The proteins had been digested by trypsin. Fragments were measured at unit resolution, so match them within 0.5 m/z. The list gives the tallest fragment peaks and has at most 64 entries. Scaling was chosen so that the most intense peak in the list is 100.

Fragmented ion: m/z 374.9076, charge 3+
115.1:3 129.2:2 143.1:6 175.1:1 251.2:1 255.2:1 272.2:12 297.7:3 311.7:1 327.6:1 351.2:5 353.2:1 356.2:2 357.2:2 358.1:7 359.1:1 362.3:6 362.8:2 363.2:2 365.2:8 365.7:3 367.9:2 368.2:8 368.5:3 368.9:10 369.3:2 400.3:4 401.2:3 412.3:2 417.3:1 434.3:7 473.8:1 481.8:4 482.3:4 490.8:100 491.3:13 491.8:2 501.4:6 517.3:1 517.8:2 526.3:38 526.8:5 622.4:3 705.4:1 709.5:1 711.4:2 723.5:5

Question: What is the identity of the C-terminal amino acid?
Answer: Arginine (R)

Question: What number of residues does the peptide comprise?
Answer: A total of 10 residues.

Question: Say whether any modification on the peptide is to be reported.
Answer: Negative.

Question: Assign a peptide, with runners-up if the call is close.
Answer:
1) AALRPLTKPR, 99%

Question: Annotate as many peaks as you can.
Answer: 115.1 is a2 | 143.1 is b2 | 272.2 is y2 | 356.2 is y6^2 | 362.3 is b7^2 | 368.9 is p-18^3 | 400.3 is y3 | 412.3 is b4 | 434.3 is y7^2 | 490.8 is y8^2 | 501.4 is y4 | 526.3 is y9^2 | 622.4 is b6 | 711.4 is y6 | 723.5 is b7

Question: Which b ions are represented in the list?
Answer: b2, b4, b6 and b7.

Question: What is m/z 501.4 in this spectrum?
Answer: The peak at m/z 501.4 is y4: the last 4 residues (TKPR), charge 1+.